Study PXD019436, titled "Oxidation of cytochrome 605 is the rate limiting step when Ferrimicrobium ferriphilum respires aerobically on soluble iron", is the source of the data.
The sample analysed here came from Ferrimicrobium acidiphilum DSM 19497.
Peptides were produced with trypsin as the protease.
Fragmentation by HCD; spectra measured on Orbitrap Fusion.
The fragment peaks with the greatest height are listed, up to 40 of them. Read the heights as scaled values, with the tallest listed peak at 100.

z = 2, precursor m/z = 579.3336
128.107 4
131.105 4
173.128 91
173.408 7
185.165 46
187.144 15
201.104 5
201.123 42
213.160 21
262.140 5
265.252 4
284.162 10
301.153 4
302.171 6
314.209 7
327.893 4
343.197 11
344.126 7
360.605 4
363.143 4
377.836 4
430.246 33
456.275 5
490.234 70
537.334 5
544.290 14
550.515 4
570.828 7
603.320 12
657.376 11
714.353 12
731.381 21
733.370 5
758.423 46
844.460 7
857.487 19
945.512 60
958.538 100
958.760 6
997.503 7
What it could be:
1. IVTIQIPMDK: 0.99
PTMs: none | Elemental formula: C52H92N12O15S | Calculated monoisotopic mass: 1156.6526 Da | Precursor mass error: +0.1 ppm | Intensity explained: 39% | Backbone bonds with an ion: 6 of 9 | Species: Ferrimicrobium acidiphilum | Order not shown by the fragments: I1-V2, P7-M8, D9-K10
Fragment matches:
ion	m/z
y2	262.140
y4	490.234
y5	603.320
y6	731.381
y7	844.460
y8	945.512
b2	213.160
b3	314.209
y6-NH3	714.353
b5-H2O	537.334
a2	185.165
parent-NH3 2+	570.828
int TIQ	343.197
int PMD	344.126
Looks chimeric with: TVTVTLNPWK, charge 2, m/z 579.83; its peaks: b2 201.123, b3 302.171, y3 430.246, y4 544.290, y5 657.376, y6 758.423, y7 857.487, y8 958.538